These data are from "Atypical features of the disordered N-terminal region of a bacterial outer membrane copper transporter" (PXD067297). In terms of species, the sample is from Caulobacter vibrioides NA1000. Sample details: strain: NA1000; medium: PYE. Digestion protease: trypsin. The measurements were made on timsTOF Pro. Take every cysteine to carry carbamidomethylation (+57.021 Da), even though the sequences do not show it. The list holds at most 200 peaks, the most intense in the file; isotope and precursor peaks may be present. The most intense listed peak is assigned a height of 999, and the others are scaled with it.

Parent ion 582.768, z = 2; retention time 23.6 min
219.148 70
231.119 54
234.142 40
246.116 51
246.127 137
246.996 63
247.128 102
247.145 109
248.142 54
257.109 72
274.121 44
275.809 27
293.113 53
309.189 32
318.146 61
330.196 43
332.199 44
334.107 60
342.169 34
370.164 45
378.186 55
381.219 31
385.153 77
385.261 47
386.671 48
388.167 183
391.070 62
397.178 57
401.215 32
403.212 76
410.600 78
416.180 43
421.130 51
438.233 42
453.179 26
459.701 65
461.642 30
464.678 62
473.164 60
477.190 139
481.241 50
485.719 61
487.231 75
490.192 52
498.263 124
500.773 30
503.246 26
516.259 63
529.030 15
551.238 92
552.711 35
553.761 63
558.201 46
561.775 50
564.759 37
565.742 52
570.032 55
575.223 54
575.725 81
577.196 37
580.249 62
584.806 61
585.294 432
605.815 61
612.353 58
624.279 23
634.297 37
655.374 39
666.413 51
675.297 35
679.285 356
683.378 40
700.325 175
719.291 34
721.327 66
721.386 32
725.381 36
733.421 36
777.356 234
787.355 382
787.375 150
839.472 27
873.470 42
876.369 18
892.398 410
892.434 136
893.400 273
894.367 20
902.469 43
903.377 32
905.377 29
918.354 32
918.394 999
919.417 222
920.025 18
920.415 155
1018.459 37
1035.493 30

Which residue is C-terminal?
R (arginine).

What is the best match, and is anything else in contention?
FVMSDSPPER (confidence 99%)

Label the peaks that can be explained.
401.215: y(3)
498.263: y(4)
585.294: y(5)
700.325: y(6)
787.355: y(7)
918.394: y(8)
459.701: y(8)(2+)
247.145: b(2)
378.186: b(3)
580.249: b(5)
481.241: y(4)-17
219.148: a(2)
318.146: int. VMS
334.107: int. MSD

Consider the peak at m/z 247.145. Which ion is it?
m/z 247.145 corresponds to b(2), i.e. the first 2 residues (FV), charge 1+.

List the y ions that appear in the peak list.
y3, y4, y5, y6, y7 and y8.

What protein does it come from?
Leucine--tRNA ligase (leuS, B8GW27), residues 649 to 658.